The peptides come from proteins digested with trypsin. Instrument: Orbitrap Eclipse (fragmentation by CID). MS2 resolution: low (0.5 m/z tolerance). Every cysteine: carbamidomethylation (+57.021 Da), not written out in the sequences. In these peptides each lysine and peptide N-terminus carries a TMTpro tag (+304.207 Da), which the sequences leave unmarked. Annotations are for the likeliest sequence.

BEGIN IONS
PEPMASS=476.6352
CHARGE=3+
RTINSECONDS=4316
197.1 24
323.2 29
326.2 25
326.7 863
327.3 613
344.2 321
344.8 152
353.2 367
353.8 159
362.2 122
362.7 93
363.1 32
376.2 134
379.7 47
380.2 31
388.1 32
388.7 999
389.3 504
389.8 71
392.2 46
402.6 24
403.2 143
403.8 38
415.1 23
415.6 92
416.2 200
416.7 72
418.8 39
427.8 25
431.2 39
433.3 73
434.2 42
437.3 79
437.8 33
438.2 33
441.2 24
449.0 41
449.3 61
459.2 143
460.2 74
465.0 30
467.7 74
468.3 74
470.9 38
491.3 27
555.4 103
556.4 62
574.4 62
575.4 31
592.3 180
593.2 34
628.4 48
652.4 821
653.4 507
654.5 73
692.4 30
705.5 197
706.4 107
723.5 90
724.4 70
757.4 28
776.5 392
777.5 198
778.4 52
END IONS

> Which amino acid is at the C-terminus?
Arginine, written R.

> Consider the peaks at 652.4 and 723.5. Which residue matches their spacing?
Taking the difference yields 71.1, in agreement with alanine (A), residue mass 71.0.

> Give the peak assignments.
y(5) = 555.4; y(6) +P = 652.4; y(6)++ = 326.7; y(7) +A = 723.5; y(7)++ = 362.2; y(8)++ +I = 418.8; b(1) +S = 392.2; b(2) +V = 491.3; b(3) +T = 592.3; b(4) +I = 705.5; b(5) +A = 776.5; b(5)++ = 388.7; b(3)-H2O = 574.4; b(3)-H2O isotope = 575.4; b(3) isotope = 593.2; b(4) isotope = 706.4; b(5) isotope = 777.5

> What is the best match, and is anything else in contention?
SVTIAPPVIAR, probability 0.99